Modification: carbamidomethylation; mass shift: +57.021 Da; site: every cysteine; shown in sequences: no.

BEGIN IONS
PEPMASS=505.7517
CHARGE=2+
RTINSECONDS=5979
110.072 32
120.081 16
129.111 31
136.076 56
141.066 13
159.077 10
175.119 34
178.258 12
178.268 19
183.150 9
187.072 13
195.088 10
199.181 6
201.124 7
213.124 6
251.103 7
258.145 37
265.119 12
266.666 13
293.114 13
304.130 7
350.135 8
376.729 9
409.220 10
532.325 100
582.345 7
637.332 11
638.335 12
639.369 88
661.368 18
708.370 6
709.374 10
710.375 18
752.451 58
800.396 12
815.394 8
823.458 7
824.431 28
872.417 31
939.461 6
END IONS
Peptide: ADYEPFLR
Conf.: 0.99
Modified residues: none; Molecular formula: C47H67N11O14; Theoretical neutral mass: 1009.4869 Da; Mass error: +1.9 ppm; Explained intensity: 37%; Bonds covered: 5 of 7; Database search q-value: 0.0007; Protein: beta-mannosidase (manB3, Q2K2Z5); Location: 329-336; Measured neutral mass: 1009.489 Da
Explained peaks: 120.081: F immonium, 136.076: Y immonium, 159.077: a2, 175.119: y1, 187.072: b2, 266.666: y4++, 350.135: b3, 532.325: y4, 661.368: y5, 824.431: y6, 939.461: y7

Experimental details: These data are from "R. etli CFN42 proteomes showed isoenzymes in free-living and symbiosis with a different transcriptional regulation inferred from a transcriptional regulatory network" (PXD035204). The sample originates from Rhizobium etli CFN 42. Recorded for this sample: strain: CFN42; material: free-living cells; setting: free-living culture; time: 6 h growth; medium: minimal medium with ammonium chloride and succinate. Protease used: trypsin. Precursors were fragmented using HCD; instrument: LTQ.